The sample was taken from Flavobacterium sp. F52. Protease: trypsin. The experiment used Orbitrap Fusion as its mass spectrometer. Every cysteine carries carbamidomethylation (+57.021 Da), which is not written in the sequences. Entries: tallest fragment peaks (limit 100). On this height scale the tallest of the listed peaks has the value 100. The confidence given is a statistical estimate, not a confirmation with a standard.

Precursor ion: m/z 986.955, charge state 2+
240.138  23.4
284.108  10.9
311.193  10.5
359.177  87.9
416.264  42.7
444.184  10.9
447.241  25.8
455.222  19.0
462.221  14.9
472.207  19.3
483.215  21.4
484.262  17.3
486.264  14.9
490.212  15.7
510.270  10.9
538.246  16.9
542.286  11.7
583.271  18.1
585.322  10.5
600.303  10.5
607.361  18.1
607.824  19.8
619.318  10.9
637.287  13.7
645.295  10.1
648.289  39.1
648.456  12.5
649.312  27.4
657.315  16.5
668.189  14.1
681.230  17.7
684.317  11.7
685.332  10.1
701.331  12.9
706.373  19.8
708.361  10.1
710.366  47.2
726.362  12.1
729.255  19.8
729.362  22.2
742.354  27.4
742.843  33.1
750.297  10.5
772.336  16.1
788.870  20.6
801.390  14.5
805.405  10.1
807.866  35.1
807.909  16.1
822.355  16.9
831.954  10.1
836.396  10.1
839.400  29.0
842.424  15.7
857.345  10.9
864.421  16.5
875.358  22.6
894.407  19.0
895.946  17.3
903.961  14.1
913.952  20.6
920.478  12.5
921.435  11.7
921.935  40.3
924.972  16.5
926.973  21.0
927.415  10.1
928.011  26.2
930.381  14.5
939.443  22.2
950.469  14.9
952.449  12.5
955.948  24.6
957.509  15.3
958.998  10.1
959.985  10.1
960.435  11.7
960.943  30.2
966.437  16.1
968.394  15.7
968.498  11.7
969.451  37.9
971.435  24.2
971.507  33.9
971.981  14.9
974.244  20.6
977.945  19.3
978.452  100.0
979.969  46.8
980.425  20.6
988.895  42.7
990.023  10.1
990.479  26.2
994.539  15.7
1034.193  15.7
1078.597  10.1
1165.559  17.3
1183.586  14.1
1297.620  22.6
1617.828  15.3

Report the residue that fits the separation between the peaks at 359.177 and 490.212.
The two peaks differ by 131.035; this matches methionine (M), residue mass 131.040.

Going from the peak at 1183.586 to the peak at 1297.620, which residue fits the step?
A difference of 114.034 is observed; it matches asparagine (N), residue mass 114.043.

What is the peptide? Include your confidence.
{"MNLMWNTDKEYMAGLR": "99%"}

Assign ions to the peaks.
359.177 [b3] | 416.264 [y4] | 462.221 [a4] | 472.207 [b4-H2O] | 484.262 [y8^2] | 490.212 [b4] | 649.312 [y11^2] | 710.366 [y6] | 742.354 [y12^2] | 772.336 [b6-H2O] | 807.866 [y13^2] | 839.400 [y7] | 864.421 [y14^2] | 921.435 [y15^2] | 950.469 [y8-NH3] | 977.945 [parent-H2O^2] | 978.452 [parent-NH3^2] | 1165.559 [y10-H2O] | 1183.586 [y10] | 1297.620 [y11]

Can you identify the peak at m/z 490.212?
m/z 490.212 is identified as b4, representing the first 4 residues (MNLM), charge 1+.